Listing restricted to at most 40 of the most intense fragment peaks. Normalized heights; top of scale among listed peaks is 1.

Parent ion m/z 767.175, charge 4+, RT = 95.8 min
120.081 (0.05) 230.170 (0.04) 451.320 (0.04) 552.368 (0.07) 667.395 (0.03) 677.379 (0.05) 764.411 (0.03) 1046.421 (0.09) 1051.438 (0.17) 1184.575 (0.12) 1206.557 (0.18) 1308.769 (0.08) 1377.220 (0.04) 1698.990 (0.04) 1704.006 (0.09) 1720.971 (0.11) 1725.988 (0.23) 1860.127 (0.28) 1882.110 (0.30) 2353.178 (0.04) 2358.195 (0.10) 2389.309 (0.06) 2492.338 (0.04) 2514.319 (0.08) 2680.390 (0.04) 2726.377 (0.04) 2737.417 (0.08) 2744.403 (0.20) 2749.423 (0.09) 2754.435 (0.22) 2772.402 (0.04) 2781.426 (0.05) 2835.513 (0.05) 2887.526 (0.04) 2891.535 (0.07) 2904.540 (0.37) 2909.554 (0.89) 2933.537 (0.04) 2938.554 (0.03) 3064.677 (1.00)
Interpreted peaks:
y1 +K(tmtpro) 451.320
y2 +T 552.368
y3 +D 667.395
y14 1860.127
y19 2389.309
b4 677.379
b5 +S 764.411
b9 1206.557
b21 2514.319
imm. F 120.081
First choice: (tmtpro)-AATESFASDPILYRPVAVALDTK(tmtpro) + a sodium ion in place of a proton (+21.982 Da) (site open)
P(correct): 40%
Other contenders: anything else 60%

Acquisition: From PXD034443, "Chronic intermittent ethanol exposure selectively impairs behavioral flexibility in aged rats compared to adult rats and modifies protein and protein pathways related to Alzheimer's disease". Organism: Rattus norvegicus. Experimental condition: material: hippocampus; time: young adult (8 weeks old at start); tmt mix: ethanol gavage and water gavage rats; fraction: 6. The digesting enzyme was trypsin. The instrument in this experiment was Q Exactive HF.